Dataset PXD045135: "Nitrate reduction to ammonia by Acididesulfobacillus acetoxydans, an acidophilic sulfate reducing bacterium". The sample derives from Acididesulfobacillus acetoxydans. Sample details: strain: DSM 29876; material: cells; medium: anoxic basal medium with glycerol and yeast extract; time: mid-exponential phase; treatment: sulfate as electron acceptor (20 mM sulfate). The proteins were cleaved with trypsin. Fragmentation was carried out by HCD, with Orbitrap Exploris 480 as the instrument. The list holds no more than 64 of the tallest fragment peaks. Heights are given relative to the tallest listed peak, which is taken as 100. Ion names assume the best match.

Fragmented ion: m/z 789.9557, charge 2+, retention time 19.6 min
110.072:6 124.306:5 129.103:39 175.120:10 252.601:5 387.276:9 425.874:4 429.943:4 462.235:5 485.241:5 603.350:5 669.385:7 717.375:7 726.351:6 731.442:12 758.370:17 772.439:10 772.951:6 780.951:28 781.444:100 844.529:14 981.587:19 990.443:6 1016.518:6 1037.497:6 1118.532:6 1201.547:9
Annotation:
mz,ion
175.120,y1
387.276,y3
603.350,y5
731.442,y6
844.529,y7
981.587,y8
669.385,y11(2+)
485.241,b4
717.375,b6-H2O
780.951,precursor-H2O(2+)
781.444,precursor-NH3(2+)
110.072,Imm-H
Shortlist: {"QLNELHLKTDIVR": "99%"}
Mods: none | Formula: C69H119N21O21 | Mass error: +5.0 ppm | Cleavages seen: 8 of 12 | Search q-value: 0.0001 | Protein match: Aspartate--tRNA(Asp/Asn) ligase (aspS, A0A8S0WGA1) | Protein's organism: Acididesulfobacillus acetoxydans | Measured neutral mass: 1577.897 Da | Order not shown by the fragments: Q1-L2, N3-E4, T9-D10, I11-V12